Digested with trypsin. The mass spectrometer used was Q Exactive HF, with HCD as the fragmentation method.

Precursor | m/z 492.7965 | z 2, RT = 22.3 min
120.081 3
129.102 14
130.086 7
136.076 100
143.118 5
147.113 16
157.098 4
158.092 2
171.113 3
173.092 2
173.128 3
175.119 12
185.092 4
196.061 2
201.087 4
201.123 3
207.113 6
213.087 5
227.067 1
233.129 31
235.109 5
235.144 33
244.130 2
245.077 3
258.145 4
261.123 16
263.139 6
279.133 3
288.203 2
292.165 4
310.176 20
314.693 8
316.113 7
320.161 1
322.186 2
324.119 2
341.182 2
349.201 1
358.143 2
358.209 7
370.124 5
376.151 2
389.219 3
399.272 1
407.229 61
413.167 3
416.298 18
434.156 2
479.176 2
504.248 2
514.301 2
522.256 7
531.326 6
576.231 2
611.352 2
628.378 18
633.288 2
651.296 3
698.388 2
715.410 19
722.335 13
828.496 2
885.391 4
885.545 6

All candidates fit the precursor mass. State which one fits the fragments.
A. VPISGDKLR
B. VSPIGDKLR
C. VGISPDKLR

C, which is VGISPDKLR. Matches (b and y ions) = 5 for A, 5 for B and 11 for C.

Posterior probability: 99%
Peak assignments: a2 (129.102), b2 (157.098), y1-17 (158.092), y1 (175.119), internal GIS (258.145), y2 (288.203), y5^2 (314.693), internal PDK (341.182), b7^2 (349.201), y6^2 (358.209), y3-17 (399.272), y3 (416.298), y4-17 (514.301), y4 (531.326), y5-17 (611.352), y5 (628.378), y6-17 (698.388), y6 (715.410), y7 (828.496)
Likely co-fragmented peptide: VYAEDPYK (2+), giving y1 (147.113), b2 (263.139), y2 (310.176), y3 (407.229), y4 (522.256), y5 (651.296), y6 (722.335)